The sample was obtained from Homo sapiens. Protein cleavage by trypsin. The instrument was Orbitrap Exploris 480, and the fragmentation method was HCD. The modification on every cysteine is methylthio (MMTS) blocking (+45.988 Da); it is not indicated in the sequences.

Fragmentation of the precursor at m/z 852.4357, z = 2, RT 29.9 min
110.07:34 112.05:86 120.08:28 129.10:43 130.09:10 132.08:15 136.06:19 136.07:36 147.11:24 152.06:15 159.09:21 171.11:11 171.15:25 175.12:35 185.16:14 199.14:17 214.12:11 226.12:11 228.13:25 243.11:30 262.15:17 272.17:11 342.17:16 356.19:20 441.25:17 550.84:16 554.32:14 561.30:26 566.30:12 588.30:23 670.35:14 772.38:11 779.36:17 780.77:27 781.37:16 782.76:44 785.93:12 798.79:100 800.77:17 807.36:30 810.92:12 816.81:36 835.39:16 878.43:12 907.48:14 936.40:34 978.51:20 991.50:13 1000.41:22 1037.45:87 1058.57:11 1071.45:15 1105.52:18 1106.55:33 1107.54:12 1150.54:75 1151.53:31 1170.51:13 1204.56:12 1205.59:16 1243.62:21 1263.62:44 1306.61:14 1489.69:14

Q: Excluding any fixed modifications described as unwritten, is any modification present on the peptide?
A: Yes, specifically oxidation on M9.

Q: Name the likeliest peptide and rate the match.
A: VVNQLLTEM(ox)DGLEAR
Probability: 99%
Not ruled out: none

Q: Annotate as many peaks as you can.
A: 1037.45 is y9+, 1150.54 is y10+, 1263.62 is y11+, 175.12 is y1+, 936.40 is y8+, 807.36 is y7+, 171.15 is a2+, 356.19 is int. NQL, 441.25 is b4+, 199.14 is b2+, 342.17 is int. VNQ, 554.32 is b5+

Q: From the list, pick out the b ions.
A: b2, b4 and b5.

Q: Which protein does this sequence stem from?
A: Nuclear valosin-containing protein-like (NVL, O15381), residues 701 to 715.

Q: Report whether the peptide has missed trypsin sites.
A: None.

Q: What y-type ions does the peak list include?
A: y1, y7, y8, y9, y10 and y11.